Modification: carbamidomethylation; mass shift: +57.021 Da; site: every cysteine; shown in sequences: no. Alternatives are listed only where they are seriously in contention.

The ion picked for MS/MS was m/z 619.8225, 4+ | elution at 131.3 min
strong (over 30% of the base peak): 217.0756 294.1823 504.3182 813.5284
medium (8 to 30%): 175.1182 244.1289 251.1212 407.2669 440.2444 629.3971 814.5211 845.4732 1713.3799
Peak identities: [(294.1823, "y2"), (407.2669, "y3"), (504.3182, "y4"), (813.5284, "y7"), (251.1212, "a2"), (244.1289, "int. DK")]
ID: MFGDDLAAEIEEDKVPVLPIFK
Chance of being right: 60%

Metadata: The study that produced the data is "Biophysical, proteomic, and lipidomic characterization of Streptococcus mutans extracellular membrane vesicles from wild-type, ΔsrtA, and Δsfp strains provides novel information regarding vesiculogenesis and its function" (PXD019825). The sample derives from Streptococcus mutans serotype C. Sample details: material: cytoplasmic membrane; medium: Terleckyj defined medium; genotype: srtA deletion. Proteins were subjected to digestion with trypsin. Tandem mass spectra were obtained on Q Exactive HF.